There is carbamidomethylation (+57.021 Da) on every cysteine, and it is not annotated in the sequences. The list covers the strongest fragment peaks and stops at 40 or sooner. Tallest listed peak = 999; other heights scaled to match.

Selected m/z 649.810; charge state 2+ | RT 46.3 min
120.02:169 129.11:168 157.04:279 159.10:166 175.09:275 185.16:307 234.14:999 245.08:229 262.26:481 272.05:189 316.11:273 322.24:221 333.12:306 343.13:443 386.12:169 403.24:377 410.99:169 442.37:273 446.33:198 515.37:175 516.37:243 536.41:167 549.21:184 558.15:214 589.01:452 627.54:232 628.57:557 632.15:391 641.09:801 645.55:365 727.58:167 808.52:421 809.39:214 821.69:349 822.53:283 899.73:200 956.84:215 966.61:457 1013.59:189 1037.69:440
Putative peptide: NFAGTYELGGNR
Estimated confidence: confident
Modifications: none
Intensity explained: 49%
Bonds covered: 7 of 11
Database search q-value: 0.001
Source protein: Peptide chain release factor 3 (prfC, A0A1S1P0P6)
Residues: 185-196
Measured neutral mass: 1297.605 Da
Order not shown by the fragments: N1-F2, G4-T5, G9-N11
Peak labels: Imm-F at 120.02, y1 at 175.09, a2 at 234.14, b2-NH3 at 245.08, b2 at 262.26, b3-NH3 at 316.11, b3 at 333.12, y4 at 403.24, y5 at 516.37, parent-H2O++ at 641.09, y6 at 645.55, y7 at 808.52, y7 13C at 809.39, y9 at 966.61, y10 at 1037.69

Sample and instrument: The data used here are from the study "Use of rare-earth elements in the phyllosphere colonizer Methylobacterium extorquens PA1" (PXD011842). The sample originates from Methylorubrum extorquens PA1. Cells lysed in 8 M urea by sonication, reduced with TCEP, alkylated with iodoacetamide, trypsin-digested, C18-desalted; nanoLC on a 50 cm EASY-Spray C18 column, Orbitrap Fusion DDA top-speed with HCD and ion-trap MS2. Experimental condition: strain: PA1; material: bacterial cells. The peptides come from proteins digested with trypsin. MS2 spectra: HCD, acquired on Orbitrap Fusion. Low-resolution MS/MS; allow 0.5 m/z on fragment masses.